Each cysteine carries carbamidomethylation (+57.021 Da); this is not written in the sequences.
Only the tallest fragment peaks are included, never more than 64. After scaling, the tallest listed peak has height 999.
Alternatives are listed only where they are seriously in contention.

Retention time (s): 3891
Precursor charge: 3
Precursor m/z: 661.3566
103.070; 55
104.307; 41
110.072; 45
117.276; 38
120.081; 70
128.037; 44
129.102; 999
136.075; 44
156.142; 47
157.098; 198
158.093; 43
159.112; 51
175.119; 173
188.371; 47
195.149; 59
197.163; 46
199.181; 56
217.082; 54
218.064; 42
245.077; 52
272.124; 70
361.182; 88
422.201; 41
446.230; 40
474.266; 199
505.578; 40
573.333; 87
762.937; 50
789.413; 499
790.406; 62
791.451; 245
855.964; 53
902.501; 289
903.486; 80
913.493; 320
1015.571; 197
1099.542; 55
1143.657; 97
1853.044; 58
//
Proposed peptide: GVDEGPNGLKLISEVIGER
Confidence: 99%
Modified residues: none
Molecular formula: C85H144N24O30
Error: -0.0 ppm
Matched intensity: 78%
Cleavages seen: 12 of 18
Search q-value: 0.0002
Precursor neutral mass: 1981.048 Da
Stretches of unproven order: G1-V2, P6-L9, S13-E14, G17-E18
Peak identities: 129.102 -> a2; 157.098 -> b2; 158.093 -> y1-NH3; 175.119 -> y1; 217.082 -> internal SE; 245.077 -> internal DE; 272.124 -> b3; 361.182 -> y3; 474.266 -> y4; 573.333 -> y5; 762.937 -> y14 2+; 789.413 -> y7; 791.451 -> y15 2+; 855.964 -> y16 2+; 902.501 -> y8; 913.493 -> y17 2+; 1015.571 -> y9; 1143.657 -> y10

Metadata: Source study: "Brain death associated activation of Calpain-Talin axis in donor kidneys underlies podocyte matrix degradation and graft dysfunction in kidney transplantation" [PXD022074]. Sample origin: Homo sapiens. Sample conditions: run type: fraction series; material: kidney cortex biopsy, pooled; fraction: gel slice 16. The peptides come from proteins digested with trypsin. The data come from Q Exactive HF.